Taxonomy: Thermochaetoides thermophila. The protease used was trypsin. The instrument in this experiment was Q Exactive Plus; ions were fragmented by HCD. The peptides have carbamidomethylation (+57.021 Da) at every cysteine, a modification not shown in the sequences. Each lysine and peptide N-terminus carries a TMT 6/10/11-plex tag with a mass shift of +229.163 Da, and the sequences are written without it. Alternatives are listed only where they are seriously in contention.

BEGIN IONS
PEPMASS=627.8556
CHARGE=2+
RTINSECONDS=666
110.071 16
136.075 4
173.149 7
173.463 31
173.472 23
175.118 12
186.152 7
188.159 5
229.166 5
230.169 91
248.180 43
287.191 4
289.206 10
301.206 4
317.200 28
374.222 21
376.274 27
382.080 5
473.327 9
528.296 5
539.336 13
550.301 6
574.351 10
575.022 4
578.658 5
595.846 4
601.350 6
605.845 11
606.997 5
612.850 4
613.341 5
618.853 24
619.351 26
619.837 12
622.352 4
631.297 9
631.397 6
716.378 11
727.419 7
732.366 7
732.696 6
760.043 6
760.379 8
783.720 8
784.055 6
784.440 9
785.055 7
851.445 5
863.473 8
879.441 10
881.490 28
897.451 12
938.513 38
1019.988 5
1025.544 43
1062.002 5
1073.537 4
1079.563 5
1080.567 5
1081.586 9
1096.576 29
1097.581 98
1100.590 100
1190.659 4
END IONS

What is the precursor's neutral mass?
M = (m/z − 1.00728) × 2 = 1253.697 Da.

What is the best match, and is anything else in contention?
* SGPGTSYK [99%]

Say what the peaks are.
[(136.075, "Imm-Y"), (230.169, "intact tag"), (289.206, "a1"), (317.200, "b1"), (374.222, "b2"), (376.274, "y1"), (528.296, "b4"), (539.336, "y2"), (618.853, "prec-H2O²⁺"), (619.351, "prec-NH3²⁺"), (716.378, "b6"), (727.419, "y4"), (784.440, "y5"), (851.445, "a7"), (863.473, "y6-H2O"), (879.441, "b7"), (881.490, "y6"), (938.513, "y7")]

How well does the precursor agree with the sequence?
The error is -4.4 ppm, given a calculated m/z of 627.8583.

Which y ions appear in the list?
y1, y2, y4, y5, y6 and y7.

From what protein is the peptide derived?
SH3b domain-containing protein (CTHT_0064900, G0SG36, Chaetomium thermophilum), residues 31 to 38.